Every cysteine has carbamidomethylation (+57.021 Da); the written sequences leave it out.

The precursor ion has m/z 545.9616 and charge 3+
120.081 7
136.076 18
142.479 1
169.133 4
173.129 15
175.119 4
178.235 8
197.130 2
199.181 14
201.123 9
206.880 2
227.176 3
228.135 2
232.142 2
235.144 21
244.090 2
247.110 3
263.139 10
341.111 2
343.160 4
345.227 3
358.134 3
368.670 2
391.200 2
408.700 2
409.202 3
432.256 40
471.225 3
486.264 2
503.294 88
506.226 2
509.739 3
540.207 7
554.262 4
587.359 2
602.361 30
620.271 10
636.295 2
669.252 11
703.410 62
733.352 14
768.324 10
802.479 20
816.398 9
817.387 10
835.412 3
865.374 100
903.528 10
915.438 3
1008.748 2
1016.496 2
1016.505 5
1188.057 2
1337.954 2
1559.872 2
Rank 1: YVQDNLTVTVASLGR (0.99)
Calculated monoisotopic mass: 1634.8628 Da
Explained intensity: 63%
Bond coverage: 13 of 14
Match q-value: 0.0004
Protein match: T-complex protein 1 subunit alpha (LOC113496858, A0A7E5VV65)
Measured neutral mass: 1634.863 Da
Order not fixed by the main ion series: Y1-V2
Peak annotations:
imm. Y 136.076
internal TV-CO 173.129
y1 175.119
internal TV 201.123
internal VQ 228.135
y2 232.142
a2 235.144
b2 263.139
internal VQD 343.160
y3 345.227
internal QDN 358.134
b3 391.200
y4 432.256
y5-NH3 486.264
y5 503.294
b4 506.226
y6 602.361
b5 620.271
y7 703.410
b6 733.352
y8 802.479
b7-H2O 816.398
y9 903.528
b9-H2O 1016.505

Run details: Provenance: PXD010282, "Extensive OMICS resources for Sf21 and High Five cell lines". Species listed for the study: Spodoptera frugiperda and Trichoplusia ni. Digestion of the proteins employed trypsin. Charge deconvolution was applied to those fragments whose charge was readable.